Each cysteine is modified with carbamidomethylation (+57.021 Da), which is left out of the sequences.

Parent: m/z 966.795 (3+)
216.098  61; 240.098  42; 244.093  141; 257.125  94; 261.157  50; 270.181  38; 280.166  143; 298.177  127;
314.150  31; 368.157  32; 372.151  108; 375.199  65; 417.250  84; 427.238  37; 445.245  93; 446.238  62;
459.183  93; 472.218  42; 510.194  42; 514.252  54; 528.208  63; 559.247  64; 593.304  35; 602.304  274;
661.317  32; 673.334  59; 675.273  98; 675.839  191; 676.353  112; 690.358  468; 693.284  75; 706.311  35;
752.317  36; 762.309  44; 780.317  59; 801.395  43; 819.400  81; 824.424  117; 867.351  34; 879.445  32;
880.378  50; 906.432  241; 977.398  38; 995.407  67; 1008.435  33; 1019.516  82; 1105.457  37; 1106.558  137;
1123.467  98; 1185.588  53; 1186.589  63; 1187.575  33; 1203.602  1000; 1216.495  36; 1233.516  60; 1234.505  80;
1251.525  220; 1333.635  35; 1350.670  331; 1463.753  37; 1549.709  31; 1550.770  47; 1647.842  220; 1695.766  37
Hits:
- DQQSSFSSQQQPSIFPSLSEPFANNK	99%
Bond coverage: 21 of 25; From protein: m7GpppN-mRNA hydrolase (DCP2, P53550); Taxon: Saccharomyces cerevisiae; Observed mass: 2897.363 Da; Order not fixed by the main ion series: D1-Q2, S5-F6, P12-S13, N25-K26
Assignments: y2 (261.157), y3 (375.199), y4 (446.238), y5 (593.304), y6 (690.358), y7 (819.400), y8 (906.432), y9 (1019.516), y10 (1106.558), y11 (1203.602), y11(2+) (602.304), y12 (1350.670), y12(2+) (675.839), y13 (1463.753), y15 (1647.842), y15(2+) (824.424), b2 (244.093), b3 (372.151), b4 (459.183), b6 (693.284), b7 (780.317), b8 (867.351), b9 (995.407), b10 (1123.467), b11 (1251.525), b15 (1695.766), y6-NH3 (673.334), y7-H2O (801.395), y11-H2O (1185.588), y12-NH3 (1333.635), y16-H2O(2+) (879.445), b5-H2O (528.208), b6-H2O (675.273), b7-H2O (762.309), b9-H2O (977.398), b10-H2O (1105.457), b11-H2O (1233.516), b11-NH3 (1234.505), a2 (216.098), a7 (752.317), int QQ (257.125), int PSI-H2O (280.166), int PSI (298.177), int PSIF (445.245), int SQQQ (472.218), int PSLSE (514.252), y11-H2O M+1 (1186.589)

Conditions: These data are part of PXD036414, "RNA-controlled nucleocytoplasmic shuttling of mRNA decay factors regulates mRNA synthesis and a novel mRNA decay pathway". The material is from Saccharomyces cerevisiae. Sample details: treatment: anti-FLAG pull-down (bait Xrn1-FLAG); extract: SDS-PAGE in-gel tryptic digest. The peptides result from digestion with trypsin. Peptides were fragmented with HCD and the spectra were recorded on Q Exactive.